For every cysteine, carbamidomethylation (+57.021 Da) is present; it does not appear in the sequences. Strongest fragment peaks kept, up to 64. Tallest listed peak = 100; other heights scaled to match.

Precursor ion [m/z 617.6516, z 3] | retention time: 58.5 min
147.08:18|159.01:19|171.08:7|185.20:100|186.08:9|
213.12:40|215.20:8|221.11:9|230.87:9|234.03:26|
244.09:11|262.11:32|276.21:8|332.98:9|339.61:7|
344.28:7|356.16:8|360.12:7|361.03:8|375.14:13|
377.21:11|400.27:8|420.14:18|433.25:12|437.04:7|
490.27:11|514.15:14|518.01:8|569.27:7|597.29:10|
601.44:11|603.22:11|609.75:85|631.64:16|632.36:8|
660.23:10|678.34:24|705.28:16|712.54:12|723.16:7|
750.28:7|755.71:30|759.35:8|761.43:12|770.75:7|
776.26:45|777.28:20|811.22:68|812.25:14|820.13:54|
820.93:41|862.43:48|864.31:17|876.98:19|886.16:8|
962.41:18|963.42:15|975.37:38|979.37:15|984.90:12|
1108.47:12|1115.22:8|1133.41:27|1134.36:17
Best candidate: VLETFKDEIGTQEVDK
Match probability: 0.99
PTMs: none
Chemical formula: C81H131N19O30
Monoisotopic mass: 1849.9309 Da
Precursor error: +1.1 ppm
Bond coverage: 11 of 15
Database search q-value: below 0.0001
Protein: EDD domain protein, DegV family (HMPREF0389_01363, D6GTC5)
Position in protein: 224-239
Observed mass: 1849.933 Da
Explained peaks: y1 +K (147.08); y2 +D (262.11); y3 +V (361.03); y4 +E (490.27); y7 +GTQ (776.26); y10 +DEI (1133.41); y11++ +K (631.64); y12++ +F (705.28); y13++ +T (755.71); y14++ +E (820.13); b2 +VL (213.12); b8 (962.41); y2-H2O (244.09); y3-NH3 (344.28); y7-NH3 (759.35); a2 (185.20); y7 iso1 (777.28); y10 iso1 (1134.36)

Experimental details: The sample material stems from Filifactor alocis. Sample details: material: cells; medium: fastidious anaerobe agar; time: 3 days; extract: tryptic digest (PreOmics iST). The proteins underwent trypsin digestion. Acquired on Orbitrap Fusion with HCD. The fragment scans are low resolution (about ±0.5 m/z).